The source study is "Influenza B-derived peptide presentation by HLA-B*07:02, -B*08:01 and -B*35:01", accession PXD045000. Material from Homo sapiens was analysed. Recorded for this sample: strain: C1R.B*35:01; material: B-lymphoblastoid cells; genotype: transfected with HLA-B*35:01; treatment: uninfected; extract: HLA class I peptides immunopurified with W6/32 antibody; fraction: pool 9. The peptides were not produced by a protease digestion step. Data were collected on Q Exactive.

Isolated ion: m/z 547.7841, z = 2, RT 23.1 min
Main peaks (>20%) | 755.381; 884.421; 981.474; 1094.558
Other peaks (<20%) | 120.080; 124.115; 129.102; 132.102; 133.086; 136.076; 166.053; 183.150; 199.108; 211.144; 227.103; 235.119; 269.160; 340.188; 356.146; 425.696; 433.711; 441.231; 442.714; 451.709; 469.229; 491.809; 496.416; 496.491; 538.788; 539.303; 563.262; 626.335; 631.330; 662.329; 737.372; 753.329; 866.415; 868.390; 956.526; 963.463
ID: LPEESGGRHL
Probability correct: 0.99
Mods: none | Mass error: +1.8 ppm | Bond coverage: 7 of 9 | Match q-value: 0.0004 | Protein: RNA-binding protein 15 (RBM15, Q96T37) | Measured neutral mass: 1093.554 Da
Matched peaks: y1 132.102, a2 183.150, internal PE-28 199.108, b2 211.144, internal PE 227.103, y2 269.160, b3 340.188, internal PEE 356.146, y8-18^2 433.711, a4 441.231, y8^2 442.714, b4 469.229, y5 539.303, y6 626.335, y7-18 737.372, y7 755.381, y8-18 866.415, y8 884.421, b9 963.463, y9 981.474, precursor 1094.558